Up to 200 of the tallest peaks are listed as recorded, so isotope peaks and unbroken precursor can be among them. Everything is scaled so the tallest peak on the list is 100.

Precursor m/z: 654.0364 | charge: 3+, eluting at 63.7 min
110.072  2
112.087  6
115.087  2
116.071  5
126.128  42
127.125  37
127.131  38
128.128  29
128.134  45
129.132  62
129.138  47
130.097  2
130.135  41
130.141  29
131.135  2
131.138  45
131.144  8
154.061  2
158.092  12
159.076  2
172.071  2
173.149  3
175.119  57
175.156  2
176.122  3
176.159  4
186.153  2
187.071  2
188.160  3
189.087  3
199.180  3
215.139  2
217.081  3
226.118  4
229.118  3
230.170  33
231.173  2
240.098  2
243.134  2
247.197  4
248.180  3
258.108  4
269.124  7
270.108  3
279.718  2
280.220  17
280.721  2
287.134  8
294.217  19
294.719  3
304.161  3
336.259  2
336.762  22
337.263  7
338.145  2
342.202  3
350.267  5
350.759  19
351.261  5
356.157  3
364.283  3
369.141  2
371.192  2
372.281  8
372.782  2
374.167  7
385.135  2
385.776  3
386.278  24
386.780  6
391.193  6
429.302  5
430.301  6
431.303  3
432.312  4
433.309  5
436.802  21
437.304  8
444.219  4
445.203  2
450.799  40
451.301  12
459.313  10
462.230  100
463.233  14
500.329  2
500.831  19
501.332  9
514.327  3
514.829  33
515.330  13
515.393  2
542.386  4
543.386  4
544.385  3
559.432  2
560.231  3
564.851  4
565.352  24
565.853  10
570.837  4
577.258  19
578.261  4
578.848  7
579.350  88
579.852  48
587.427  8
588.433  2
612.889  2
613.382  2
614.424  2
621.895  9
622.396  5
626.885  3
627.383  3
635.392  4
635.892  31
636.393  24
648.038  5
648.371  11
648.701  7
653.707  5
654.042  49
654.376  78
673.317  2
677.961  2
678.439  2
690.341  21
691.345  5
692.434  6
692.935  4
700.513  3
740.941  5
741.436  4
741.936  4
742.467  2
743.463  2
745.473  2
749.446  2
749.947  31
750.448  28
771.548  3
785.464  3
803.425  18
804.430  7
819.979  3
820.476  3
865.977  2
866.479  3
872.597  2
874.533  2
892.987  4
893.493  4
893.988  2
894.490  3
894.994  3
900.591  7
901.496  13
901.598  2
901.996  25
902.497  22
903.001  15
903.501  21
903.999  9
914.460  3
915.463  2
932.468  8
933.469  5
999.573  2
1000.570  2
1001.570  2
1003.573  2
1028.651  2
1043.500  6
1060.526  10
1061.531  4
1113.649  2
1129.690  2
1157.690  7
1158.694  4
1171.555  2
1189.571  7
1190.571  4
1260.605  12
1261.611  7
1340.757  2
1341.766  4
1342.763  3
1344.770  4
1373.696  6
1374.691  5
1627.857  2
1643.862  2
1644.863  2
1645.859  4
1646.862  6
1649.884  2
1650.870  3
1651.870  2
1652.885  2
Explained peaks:
175.12 → y1
304.16 → y2
391.19 → y3
462.23 → y4
577.26 → y5
690.34 → y6
803.43 → y7
932.47 → y8
1060.53 → y9
1189.57 → y10
1260.61 → y11
1373.70 → y12
587.43 → b1
294.22 → b1++
700.51 → b2
350.76 → b2++
771.55 → b3
386.28 → b3++
900.59 → b4
450.80 → b4++
1028.65 → b5
514.83 → b5++
1157.69 → b6
579.35 → b6++
635.89 → b7++
692.43 → b8++
749.95 → b9++
785.46 → b10++
158.09 → y1-NH3
287.13 → y2-NH3
374.17 → y3-NH3
444.22 → y4-H2O
445.20 → y4-NH3
560.23 → y5-NH3
673.32 → y6-NH3
914.46 → y8-H2O
1043.50 → y9-NH3
1171.56 → y10-H2O
570.84 → b6-NH3++
626.89 → b7-H2O++
740.94 → b9-H2O++
819.98 → b11-H2O++
820.48 → b11-NH3++
559.43 → a1
872.60 → a4
1129.69 → a6
648.04 → precursor-H2O+++
648.37 → precursor-NH3+++
654.04 → precursor+++
159.08 → int. AS
187.07 → int. DA
189.09 → int. SE-CO
215.14 → int. EL-CO
217.08 → int. SE
229.12 → int. LD
240.10 → int. EQ-H2O
243.13 → int. EL
258.11 → int. EQ
342.20 → int. LLD
371.19 → int. QEL
112.09 → R-NH3 immonium
230.17 → cleaved tag
126.13 → reporter
127.13 → reporter
127.13 → reporter
128.13 → reporter
128.13 → reporter
129.13 → reporter
129.14 → reporter
130.14 → reporter
130.14 → reporter
131.14 → reporter
131.14 → reporter
131.14 → reporter
176.12 → y1 M+1
231.17 → cleaved tag M+1
294.72 → b1++ M+1
351.26 → b2++ M+1
386.78 → b3++ M+1
451.30 → b4++ M+1
463.23 → y4 M+1
515.33 → b5++ M+1
578.26 → y5 M+1
579.85 → b6++ M+1
588.43 → b1 M+1
627.38 → b7-H2O++ M+1
636.39 → b7++ M+1
648.70 → precursor-NH3+++ M+1
654.38 → precursor+++ M+1
691.35 → y6 M+1
692.94 → b8++ M+1
750.45 → b9++ M+1
804.43 → y7 M+1
901.60 → b4 M+1
915.46 → y8-H2O M+1
933.47 → y8 M+1
1061.53 → y9 M+1
1158.69 → b6 M+1
1190.57 → y10 M+1
1261.61 → y11 M+1
1374.69 → y12 M+1
Leading candidate: (tmt)-K(tmt)IAEQELLDASER (0.99)
Elemental formula: C79[13C]8H148N20[15N]2O28
Theoretical neutral mass: 1959.1043 Da
Share of listed intensity explained: 75%
Bonds covered: 12 of 12
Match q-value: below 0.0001
Stretches of unproven order: none

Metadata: Sample from Equus caballus. Experimental condition: strain: Thoroughbred; material: gluteus medius muscle; mixed groups: 5 RER-susceptible and 5 control horses in one TMT11 multiplex. Digestion was done with trypsin. Instrument | Q Exactive HF.